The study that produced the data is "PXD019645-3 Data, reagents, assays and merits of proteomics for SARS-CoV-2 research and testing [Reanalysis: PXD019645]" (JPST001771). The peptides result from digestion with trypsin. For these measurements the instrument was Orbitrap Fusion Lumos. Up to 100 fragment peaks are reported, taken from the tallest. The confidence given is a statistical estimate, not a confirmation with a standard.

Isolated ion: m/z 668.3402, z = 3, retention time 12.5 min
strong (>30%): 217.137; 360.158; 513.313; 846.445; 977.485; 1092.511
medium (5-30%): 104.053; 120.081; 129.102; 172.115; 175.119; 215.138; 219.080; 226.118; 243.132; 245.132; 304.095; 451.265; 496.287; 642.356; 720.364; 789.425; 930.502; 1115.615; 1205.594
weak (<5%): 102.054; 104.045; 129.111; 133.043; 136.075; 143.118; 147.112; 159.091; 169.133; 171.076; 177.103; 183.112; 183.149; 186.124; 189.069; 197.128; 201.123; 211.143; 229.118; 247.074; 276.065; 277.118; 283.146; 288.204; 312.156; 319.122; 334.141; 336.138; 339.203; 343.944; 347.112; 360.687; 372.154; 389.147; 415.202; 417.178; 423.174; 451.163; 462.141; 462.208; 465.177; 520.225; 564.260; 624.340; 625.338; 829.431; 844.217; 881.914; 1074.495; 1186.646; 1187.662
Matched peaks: 175.119 is y1, 451.265 is y3, 312.156 is y5++, 720.364 is y6, 360.687 is y6++, 930.502 is y8, 1115.615 is y10, 1186.646 is y11, 243.132 is b2, 215.138 is a2, 102.054 is imm(E), 129.111 is imm(R), 133.043 is imm(C(cam)), 136.075 is imm(Y), 159.091 is imm(W)
Likeliest peptide: LELDC[Carbamidomethyl]WAGKPIPGDLYR (0.90)
PTMs: carbamidomethylation on C5
Error: +0.3 ppm
Share of listed intensity explained: 13%
Bonds covered: 8 of 16
Measured neutral mass: 2001.999 Da